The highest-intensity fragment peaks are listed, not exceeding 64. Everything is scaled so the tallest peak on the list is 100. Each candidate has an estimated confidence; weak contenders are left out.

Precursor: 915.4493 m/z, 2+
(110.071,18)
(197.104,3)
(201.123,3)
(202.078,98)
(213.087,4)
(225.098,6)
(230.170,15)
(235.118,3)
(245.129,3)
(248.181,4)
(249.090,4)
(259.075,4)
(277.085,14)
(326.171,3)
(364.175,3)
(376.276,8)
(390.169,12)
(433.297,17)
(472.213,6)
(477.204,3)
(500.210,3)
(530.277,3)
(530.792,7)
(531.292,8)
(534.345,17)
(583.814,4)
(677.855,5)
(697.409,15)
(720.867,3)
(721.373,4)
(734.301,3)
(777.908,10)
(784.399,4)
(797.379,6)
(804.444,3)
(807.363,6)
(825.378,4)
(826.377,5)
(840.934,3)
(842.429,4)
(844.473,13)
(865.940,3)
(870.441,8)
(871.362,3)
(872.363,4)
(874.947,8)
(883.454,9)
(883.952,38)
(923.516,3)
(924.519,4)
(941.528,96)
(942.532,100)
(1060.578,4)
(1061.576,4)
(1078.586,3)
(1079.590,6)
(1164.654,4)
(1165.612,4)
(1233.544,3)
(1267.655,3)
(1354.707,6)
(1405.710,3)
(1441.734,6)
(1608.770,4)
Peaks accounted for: 942.532 = y6 isotope, 941.528 = y6, 110.071 = immonium H, 534.345 = y3, 433.297 = y2, 697.409 = y4, 230.170 = whole tag, 277.085 = b2, 844.473 = y5, 390.169 = b3, 883.454 = precursor-CH4SO 2+, 531.292 = y7-H2O 2+ isotope, 376.276 = y1, 530.792 = y7-H2O 2+, 1165.612 = y8, 721.373 = y11 2+ isotope, 259.075 = b2-H2O, 1061.576 = y7-H2O isotope, 825.378 = b8-CH4SO, 213.087 = b2-CH4SO, 249.090 = a2, 1060.578 = y7-H2O, 734.301 = b7-H2O, 326.171 = b3-CH4SO, 871.362 = b8-H2O, 477.204 = b4, 720.867 = y11 2+, 1078.586 = y7, 923.516 = y6-H2O
Peptide call: M[Oxidation]EISSTSHPFYTGK[TMT6plex]
Est. probability: 0.99
Formula: C78[13C]4H125N18[15N]O26S | Monoisotopic mass: 1828.8868 Da | Precursor error: -1.5 ppm | Backbone bonds with an ion: 11 of 13 | Observed mass: 1828.884 Da

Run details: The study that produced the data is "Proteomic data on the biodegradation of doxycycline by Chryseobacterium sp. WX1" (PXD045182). The sample comes from Chryseobacterium sp. P567. Sample conditions: strain: WX1; material: cells; time: 24 h; medium: doxycycline degradation medium. The proteins were cleaved with trypsin. The measurements used Orbitrap Exploris 480 as the mass spectrometer and HCD for fragmentation.